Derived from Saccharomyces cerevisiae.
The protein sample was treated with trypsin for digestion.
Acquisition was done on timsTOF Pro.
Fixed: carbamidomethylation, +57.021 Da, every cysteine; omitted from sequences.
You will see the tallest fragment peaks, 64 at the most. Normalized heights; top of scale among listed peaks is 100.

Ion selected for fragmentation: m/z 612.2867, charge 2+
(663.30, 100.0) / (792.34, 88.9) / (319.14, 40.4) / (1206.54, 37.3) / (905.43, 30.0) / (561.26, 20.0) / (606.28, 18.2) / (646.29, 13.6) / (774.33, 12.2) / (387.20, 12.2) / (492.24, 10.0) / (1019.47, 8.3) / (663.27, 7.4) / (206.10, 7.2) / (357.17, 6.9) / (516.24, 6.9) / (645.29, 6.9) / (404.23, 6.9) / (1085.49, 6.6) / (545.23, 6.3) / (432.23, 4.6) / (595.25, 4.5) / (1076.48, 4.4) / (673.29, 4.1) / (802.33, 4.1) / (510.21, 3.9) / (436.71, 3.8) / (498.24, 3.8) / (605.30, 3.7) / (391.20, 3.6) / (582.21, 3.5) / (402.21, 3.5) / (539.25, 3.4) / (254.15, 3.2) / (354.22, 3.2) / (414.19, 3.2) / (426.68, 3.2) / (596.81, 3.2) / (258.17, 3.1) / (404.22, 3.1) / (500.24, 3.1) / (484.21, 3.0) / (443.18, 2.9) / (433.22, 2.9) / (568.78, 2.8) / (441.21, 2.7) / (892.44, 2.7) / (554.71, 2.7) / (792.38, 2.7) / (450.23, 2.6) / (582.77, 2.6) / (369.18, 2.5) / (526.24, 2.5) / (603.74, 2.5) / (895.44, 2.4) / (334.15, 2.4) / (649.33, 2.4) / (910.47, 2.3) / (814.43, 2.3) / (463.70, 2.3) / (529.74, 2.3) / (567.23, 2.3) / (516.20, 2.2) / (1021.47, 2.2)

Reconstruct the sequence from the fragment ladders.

The precursor at m/z 612.2867, charge 2+, has a neutral mass of 1222.559 Da.

Here is the y series, read from the C-terminus and starting from water plus a proton (19.018):
y(n) 391.20: +372.18 = a stretch of undetermined residues
y(n) 492.24: +101.04 = T
y(n) 606.28: +114.04 = N
y(n) 663.30: +57.02 = G
y(n) 792.34: +129.04 = E
y(n) 905.43: +113.09 = L/I
y(n) 1019.47: +114.04 = N
y(n) 1076.48: +57.01 = G
MH+ minus the last y ion: 147.09 = F

We read the b series from the N-terminus, starting from a proton (1.007):
b(n) 319.14: +318.13 = a stretch of undetermined residues
b(n) 432.23: +113.09 = L/I
b(n) 561.26: +129.03 = E

Sequence with mass gaps: FGNLEGNT{372.18}. Each L may be isoleucine.

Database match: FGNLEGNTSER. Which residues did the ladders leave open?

372.18 Da is SER, whose residues add up to 372.176.
Its calculated mass is 1222.558 Da, and the precursor gives 1222.559.

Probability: 99%
Ions assigned: b3 319.14; y3 391.20; a4 404.23; b4 432.23; y4 492.24; y10-H2O²⁺ 529.74; b5 561.26; y5 606.28; y6-H2O 645.29; y6 663.30; y7-H2O 774.33; y7 792.34; y8 905.43; y9 1019.47; y10 1076.48